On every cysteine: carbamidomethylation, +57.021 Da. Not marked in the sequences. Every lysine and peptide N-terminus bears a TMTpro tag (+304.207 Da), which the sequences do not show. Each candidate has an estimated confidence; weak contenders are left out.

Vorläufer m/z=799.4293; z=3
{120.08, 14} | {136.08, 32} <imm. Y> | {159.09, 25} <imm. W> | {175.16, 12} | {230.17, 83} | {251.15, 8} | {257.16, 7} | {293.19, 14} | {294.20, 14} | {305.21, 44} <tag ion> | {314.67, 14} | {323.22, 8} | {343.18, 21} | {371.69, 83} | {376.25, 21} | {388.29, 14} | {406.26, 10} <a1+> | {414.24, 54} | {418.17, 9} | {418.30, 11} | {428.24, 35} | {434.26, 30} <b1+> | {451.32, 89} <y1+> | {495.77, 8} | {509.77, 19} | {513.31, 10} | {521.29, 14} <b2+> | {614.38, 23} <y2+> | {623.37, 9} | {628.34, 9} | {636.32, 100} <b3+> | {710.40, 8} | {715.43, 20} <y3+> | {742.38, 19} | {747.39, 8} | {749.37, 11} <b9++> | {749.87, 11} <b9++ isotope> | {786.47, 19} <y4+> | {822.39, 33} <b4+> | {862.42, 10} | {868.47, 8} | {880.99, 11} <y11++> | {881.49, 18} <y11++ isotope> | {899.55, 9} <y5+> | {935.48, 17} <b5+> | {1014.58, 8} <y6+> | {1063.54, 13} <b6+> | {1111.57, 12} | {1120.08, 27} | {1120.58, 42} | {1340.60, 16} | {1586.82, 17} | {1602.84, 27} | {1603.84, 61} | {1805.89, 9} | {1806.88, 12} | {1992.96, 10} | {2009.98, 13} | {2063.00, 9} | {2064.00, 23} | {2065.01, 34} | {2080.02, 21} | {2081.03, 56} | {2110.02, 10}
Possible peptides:
* ESDWLQYRDLATYK | 99%
Formula: C97[13C]14H168N22[15N]4O32
Calculated mass: 2395.2669 Da
Precursor mass error: -0.3 ppm
Cleavages seen: 12 of 13
Protein match: Amphiphysin (Amph, O08838)
Location: 658-671
Protein's organism: Rattus norvegicus
Order not fixed by the main ion series: Y7-R8

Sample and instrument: Taxonomy: Rattus norvegicus. Experimental condition: material: whole brain. For digestion, trypsin was used. MS instrument: Orbitrap Fusion | fragmentation: HCD.